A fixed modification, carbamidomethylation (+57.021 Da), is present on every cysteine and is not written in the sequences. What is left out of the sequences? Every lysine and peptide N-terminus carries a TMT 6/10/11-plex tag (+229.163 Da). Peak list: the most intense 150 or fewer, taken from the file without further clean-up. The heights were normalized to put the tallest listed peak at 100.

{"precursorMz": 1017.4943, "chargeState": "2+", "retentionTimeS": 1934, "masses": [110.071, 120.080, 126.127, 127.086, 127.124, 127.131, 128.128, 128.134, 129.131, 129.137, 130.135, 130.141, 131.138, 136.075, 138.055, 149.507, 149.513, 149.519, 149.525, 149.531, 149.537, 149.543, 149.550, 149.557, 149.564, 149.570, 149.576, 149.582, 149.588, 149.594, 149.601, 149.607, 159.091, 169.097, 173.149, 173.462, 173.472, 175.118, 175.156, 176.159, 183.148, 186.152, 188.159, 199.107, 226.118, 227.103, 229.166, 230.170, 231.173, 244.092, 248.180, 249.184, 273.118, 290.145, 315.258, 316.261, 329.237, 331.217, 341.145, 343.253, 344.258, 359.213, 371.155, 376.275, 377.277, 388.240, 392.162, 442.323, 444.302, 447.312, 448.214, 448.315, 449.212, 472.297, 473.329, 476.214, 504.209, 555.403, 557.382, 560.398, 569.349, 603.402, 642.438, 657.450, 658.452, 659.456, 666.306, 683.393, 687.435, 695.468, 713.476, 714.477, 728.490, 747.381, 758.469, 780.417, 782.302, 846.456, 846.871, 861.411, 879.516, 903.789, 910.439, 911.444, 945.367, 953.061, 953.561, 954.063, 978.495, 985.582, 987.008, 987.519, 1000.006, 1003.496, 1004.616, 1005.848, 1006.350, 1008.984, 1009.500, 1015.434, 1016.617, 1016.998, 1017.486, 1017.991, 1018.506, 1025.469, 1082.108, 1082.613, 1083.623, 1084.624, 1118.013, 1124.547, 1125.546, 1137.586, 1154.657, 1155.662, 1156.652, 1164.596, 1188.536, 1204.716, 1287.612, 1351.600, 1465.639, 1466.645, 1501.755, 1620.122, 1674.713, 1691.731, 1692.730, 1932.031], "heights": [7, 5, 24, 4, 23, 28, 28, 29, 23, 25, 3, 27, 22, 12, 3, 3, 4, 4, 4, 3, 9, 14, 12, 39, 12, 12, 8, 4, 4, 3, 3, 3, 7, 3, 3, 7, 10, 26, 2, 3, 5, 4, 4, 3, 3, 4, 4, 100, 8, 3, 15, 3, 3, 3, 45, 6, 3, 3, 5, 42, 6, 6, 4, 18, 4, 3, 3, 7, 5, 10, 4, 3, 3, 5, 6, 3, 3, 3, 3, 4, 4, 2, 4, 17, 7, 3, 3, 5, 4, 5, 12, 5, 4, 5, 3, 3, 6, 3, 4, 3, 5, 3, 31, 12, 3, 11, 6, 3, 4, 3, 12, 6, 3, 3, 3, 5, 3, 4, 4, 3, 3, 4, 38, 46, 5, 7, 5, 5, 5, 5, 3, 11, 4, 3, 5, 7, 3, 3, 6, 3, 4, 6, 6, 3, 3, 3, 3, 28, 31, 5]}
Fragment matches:
175.118: y1 +R
290.145: y2 +D
448.214: y4 +SA
747.381: y6 +WI
910.439: y7 +Y
1025.469: y8 +D
1188.536: y9 +Y
1351.600: y10 +Y
1465.639: y11 +N
1691.731: y13 +PE
343.253: b1 +I
569.349: b3 +PE
683.393: b4 +N
846.456: b5 +Y
1124.547: b7 +YD
1287.612: b8 +Y
273.118: y2-NH3
1674.713: y13-NH3
315.258: a1
1008.984: precursor-NH3^2
341.145: internal PEN
504.209: internal PENY
782.302: internal PENYYD
136.075: Y immonium
159.091: W immonium
230.170: tag ion
126.127: tag reporter
127.124: tag reporter
127.131: tag reporter
128.128: tag reporter
128.134: tag reporter
129.131: tag reporter
129.137: tag reporter
130.135: tag reporter
130.141: tag reporter
131.138: tag reporter
231.173: tag ion isotope
316.261: a1 isotope
344.258: b1 isotope
911.444: y7 isotope
1125.546: b7 isotope
1466.645: y11 isotope
1692.730: y13 isotope
Ranked matches:
- IPENYYDYWISADR - very high, 99%
PTMs: only the fixed ones
Precursor error: +0.3 ppm
Explained intensity: 51%
Cleavages seen: 10 of 13
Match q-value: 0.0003
Observed mass: 2032.974 Da
Order not shown by the fragments: P2-E3, W9-I10, S11-A12

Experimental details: Species: Thermochaetoides thermophila. Proteolytic enzyme: trypsin. MS instrument: Q Exactive Plus | fragmentation: HCD.